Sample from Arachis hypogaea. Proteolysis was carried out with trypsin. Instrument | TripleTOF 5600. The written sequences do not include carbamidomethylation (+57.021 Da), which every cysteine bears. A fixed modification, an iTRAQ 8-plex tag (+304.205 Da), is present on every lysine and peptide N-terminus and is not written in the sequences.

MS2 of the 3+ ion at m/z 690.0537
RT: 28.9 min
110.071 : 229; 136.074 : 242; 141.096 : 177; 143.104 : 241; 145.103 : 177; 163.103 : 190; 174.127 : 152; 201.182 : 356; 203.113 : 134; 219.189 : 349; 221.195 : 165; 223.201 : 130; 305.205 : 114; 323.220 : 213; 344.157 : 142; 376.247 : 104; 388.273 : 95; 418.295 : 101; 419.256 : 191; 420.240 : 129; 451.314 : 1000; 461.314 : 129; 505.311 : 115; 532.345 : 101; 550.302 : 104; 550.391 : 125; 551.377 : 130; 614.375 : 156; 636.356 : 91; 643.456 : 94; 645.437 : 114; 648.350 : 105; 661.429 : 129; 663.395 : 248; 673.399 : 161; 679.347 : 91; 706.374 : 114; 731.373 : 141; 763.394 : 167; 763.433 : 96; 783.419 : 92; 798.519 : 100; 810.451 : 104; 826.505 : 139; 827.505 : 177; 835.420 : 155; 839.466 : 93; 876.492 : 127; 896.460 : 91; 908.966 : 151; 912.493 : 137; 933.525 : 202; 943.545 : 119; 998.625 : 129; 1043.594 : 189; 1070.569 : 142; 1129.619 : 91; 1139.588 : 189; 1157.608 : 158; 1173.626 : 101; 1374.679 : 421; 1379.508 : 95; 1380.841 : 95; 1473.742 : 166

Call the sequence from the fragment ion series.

Precursor at m/z 690.0537 and 3+, hence neutral mass 2067.139 Da.

The y series is read from the C-terminus and starts from water plus a proton (19.018):
y1 451.314: +432.296 = K(+304.21)
y2 614.375: +163.061 = Y
y 998.625: +384.250 = a gap, not read here
The last y ion falls 1069.52 short of MH+, which corresponds to a gap, not read here

b series, reading in from the N-terminus, initial value a proton (1.007):
b1 419.256: +418.249 = N with the terminal +304.21
b2 550.302: +131.046 = M
b4 706.374: +156.072 = a gap consistent with G + V
b5 763.394: +57.020 = G
b6 876.492: +113.098 = L/I
b7 933.525: +57.033 = G
b8 1070.569: +137.044 = H
b9 1157.608: +87.039 = S

The complement of y 614.375 lies 297.17 from b 1157.608: a gap, not read here

Partial sequence: NM[gap 156.072]GLGHS[gap 297.17]YK. L stands for leucine or isoleucine, which have the same mass.

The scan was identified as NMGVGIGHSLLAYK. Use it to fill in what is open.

The gap of 156.072 is GV, calculated 156.090.
The gap of 297.17 is LLA, calculated 297.205.
Total: 2067.176 Da calculated, 2067.139 Da from the precursor.

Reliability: 90%
Peak identities: 110.071 is Imm-H, 136.074 is Imm-Y, 419.256 is b1, 451.314 is y1, 550.302 is b2, 614.375 is y2, 673.399 is y10-NH3(2+), 706.374 is b4, 763.394 is b5, 876.492 is b6, 933.525 is b7, 998.625 is y6, 1070.569 is b8, 1139.588 is b9-H2O, 1157.608 is b9